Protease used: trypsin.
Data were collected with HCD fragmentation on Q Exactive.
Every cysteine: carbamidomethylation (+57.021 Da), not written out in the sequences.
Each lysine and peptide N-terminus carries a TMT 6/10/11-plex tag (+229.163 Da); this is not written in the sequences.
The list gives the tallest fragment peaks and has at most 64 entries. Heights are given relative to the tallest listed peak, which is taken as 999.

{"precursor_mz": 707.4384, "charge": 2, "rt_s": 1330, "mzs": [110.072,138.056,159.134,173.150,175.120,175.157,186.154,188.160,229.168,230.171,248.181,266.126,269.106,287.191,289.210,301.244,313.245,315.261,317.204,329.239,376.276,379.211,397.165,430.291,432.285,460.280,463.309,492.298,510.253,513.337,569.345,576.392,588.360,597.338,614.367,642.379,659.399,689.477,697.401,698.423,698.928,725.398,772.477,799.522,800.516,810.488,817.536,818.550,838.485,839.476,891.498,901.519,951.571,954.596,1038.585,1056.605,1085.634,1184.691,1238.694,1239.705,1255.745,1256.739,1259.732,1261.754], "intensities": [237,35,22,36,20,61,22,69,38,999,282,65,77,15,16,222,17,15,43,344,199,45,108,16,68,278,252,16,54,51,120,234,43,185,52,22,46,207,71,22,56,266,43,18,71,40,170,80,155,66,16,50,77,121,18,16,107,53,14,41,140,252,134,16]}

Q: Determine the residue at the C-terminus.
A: Lysine, symbol K.

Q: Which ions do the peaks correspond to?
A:
y1+ 376.276
y2+ 463.309
y3+ 576.392
y4+ 689.477
y5+ 817.536
y6+ 954.596
y7+ 1085.634
b1+ 329.239
b2+ 460.280
b3+ 597.338
b4+ 725.398
b5+ 838.485
b6+ 951.571
y5-H2O+ 799.522
y5-NH3+ 800.516
a1+ 301.244
a2+ 432.285
a3+ 569.345
a4+ 697.401
a5+ 810.488
parent-NH3++ 698.928
int HQ 266.126
int MH 269.106
int HQI 379.211
int MHQ 397.165
int MHQI 510.253
immonium H 110.072
cleaved tag 230.171

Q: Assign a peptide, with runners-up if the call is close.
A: VMHQIISK
Reliability: 99%
Next best: n/a

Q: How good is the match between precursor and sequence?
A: m/z calculated: 707.4362. Resulting error: +3.0 ppm.

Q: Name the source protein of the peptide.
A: Rho GTPase-activating protein 45 (ARHGAP45, Q92619), residues 160 to 167.

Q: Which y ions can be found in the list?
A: y1, y2, y3, y4, y5, y6 and y7.

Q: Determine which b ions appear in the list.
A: b1, b2, b3, b4, b5 and b6.